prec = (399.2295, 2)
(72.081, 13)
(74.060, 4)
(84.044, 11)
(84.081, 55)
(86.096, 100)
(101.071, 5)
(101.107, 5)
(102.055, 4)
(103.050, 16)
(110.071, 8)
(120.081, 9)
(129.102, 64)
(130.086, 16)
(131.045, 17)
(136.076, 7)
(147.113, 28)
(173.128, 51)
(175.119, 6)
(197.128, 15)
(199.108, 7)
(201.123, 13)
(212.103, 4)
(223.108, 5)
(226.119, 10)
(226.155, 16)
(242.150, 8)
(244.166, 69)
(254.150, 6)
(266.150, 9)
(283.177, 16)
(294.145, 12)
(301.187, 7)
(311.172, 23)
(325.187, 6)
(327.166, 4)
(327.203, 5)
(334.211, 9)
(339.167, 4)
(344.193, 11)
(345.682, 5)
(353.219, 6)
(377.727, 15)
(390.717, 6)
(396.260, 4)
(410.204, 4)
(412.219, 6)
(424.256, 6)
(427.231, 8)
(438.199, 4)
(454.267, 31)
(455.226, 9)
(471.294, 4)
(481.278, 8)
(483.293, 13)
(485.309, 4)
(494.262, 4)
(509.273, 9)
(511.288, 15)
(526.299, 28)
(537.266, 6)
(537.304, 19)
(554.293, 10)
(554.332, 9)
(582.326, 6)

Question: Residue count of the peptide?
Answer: 7 residues in total.

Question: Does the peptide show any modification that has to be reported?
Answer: Yes, specifically deamidation on N1.

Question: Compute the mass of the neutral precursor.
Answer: It comes to 796.444 Da, via (m/z − 1.00728) × 2.

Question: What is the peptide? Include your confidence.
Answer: N[Deamidated]KNPVPK [85%] / NKN[Deamidated]PVPK [15%]

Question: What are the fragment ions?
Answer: 72.081 is immonium V, 84.081 is immonium K-NH3, 101.107 is immonium K, 129.102 is y1-H2O, 130.086 is y1-NH3, 147.113 is y1, 226.119 is b2-H2O, 226.155 is y2-H2O, 244.166 is y2, 311.172 is int NPV, 390.717 is p-NH3++, 427.231 is a4, 438.199 is b4-NH3, 455.226 is b4, 526.299 is a5, 537.266 is b5-NH3, 537.304 is y5-NH3, 554.293 is b5, 554.332 is y5